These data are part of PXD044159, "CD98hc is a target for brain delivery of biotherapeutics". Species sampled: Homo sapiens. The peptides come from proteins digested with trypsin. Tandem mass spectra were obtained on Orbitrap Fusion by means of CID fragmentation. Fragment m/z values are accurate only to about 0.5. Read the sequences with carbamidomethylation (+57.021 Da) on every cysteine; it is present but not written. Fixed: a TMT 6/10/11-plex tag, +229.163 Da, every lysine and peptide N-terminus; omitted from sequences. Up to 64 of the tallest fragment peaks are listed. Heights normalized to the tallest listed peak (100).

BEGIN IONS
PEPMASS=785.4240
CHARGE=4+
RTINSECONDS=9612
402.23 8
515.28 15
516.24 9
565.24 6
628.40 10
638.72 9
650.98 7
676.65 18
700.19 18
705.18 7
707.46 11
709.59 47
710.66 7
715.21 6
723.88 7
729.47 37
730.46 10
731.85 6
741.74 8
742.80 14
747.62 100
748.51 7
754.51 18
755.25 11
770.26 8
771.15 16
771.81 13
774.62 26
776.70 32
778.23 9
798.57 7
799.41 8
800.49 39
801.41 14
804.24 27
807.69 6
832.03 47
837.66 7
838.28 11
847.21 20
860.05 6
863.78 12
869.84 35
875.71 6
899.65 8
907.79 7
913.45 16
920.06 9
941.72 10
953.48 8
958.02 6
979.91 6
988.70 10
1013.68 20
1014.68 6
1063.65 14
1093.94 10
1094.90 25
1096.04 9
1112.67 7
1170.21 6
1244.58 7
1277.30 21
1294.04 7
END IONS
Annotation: y3 = 402.23, y4 = 515.28, y5 = 628.40, b16^3 = 638.72, b10^2 = 650.98, b17^3 = 676.65, b5 = 705.18, b11^2 = 707.46, b18^3 = 709.59, y6 = 729.47, y6 M+1 = 730.46, b12^2 = 742.80, b19^3 = 747.62, b13^2 = 778.23, y7 = 800.49, y7 M+1 = 801.41, b21^3 = 804.24, b14^2 = 847.21, y16^2 = 863.78, y8 = 899.65, b24^3 = 913.45, y17^2 = 920.06, b7 = 953.48, y18^2 = 988.70, y9 = 1013.68, y9 M+1 = 1014.68, b18^2 = 1063.65, y20^2 = 1093.94, y10 = 1112.67, b20^2 = 1170.21
Leading candidate: TTESGFTPLHIAAHYGNVNVATLLLNR (prob. 99%)
PTMs: only the fixed ones; Molecular formula: C138[13C]4H225N38[15N]O41; Theoretical neutral mass: 3137.6825 Da; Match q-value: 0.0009; Species: Homo sapiens; Precursor neutral mass: 3137.667 Da; Order taken from the database: T1-G5, F6-T7, P8-L9, Y15-G16, L25-R27